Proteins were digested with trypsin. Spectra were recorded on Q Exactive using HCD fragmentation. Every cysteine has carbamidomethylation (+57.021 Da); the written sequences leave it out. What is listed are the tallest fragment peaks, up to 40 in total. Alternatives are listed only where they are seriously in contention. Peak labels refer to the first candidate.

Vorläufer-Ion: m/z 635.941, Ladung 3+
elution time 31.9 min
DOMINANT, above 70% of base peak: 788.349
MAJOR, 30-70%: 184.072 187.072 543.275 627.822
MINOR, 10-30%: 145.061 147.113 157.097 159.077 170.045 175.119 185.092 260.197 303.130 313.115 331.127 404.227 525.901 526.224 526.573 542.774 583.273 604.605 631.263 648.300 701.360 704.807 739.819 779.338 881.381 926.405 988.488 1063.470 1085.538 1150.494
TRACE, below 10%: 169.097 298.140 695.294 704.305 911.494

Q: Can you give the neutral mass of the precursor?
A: Take the m/z, subtract 1.00728, multiply what remains by 3, and you get 1904.801 Da.

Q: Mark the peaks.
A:
145.061 → b_2
159.077 → GT internal
169.097 → PA internal
175.119 → y_1
184.072 → b_3-H2O
187.072 → GE internal
298.140 → EPA internal
303.130 → a_4
313.115 → b_4-H2O
331.127 → b_4
404.227 → y_4
648.300 → y_6
695.294 → y_12-H2O^2
704.305 → y_12^2
704.807 → y_12^2 M+1
739.819 → y_13^2
779.338 → y_7
788.349 → y_14^2
881.381 → y_16^2
926.405 → y_8
1063.470 → y_9
1150.494 → y_10

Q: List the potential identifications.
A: GSGEPAEQSHFMEDGTAR, probability 99%

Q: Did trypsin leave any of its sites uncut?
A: Zero.

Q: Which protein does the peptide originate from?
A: Caskin-1 (Caskin1, Q6P9K8), residues 1082 to 1099.

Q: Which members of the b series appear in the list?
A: b2 and b4.

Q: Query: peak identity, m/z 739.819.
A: m/z 739.819 = y_13^2; the last 13 residues (AEQSHFMEDGTAR), charge 2+.